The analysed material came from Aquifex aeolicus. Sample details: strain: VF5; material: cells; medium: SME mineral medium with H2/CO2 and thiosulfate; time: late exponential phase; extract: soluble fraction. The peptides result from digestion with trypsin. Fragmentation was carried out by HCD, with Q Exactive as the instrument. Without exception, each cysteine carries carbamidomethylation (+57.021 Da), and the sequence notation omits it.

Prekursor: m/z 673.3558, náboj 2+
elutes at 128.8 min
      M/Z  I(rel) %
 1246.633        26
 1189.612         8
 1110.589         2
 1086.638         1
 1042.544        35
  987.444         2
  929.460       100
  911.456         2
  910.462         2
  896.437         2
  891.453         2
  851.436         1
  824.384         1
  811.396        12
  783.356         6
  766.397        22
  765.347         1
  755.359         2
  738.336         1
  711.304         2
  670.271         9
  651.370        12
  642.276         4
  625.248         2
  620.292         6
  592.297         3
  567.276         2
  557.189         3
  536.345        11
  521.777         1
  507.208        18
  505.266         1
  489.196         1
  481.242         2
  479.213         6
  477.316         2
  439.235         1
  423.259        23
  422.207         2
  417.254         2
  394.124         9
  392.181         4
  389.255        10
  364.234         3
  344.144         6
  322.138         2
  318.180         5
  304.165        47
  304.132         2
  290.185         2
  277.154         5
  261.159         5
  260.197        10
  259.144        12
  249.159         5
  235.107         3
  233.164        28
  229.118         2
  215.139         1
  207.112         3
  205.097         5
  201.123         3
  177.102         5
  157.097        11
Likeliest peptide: VGFIYDDIYLK (confidence 0.99)
Mass error: +0.4 ppm | Source protein: Acetoin utilization protein (acuC2, O67877) | Protein positions: 4-14 | Protein's organism: Aquifex aeolicus | Order taken from the database: L10-K11
Labelled peaks: 157.097 b2, 177.102 int GF-CO, 201.123 int DI-CO, 205.097 int GF, 229.118 int DI, 233.164 int FI-CO, 249.159 int IY-CO, 260.197 y2, 261.159 int FI, 277.154 int IY, 304.165 b3, 318.180 int GFI, 344.144 int DDI, 392.181 int IYD, 394.124 int YDD, 423.259 y3, 481.242 int GFIY, 505.266 int DIYL, 507.208 int IYDD, 521.777 y8(2+), 536.345 y4, 651.370 y5, 766.397 y6, 911.456 y7-H2O, 929.460 y7, 1042.544 y8, 1189.612 y9, 1246.633 y10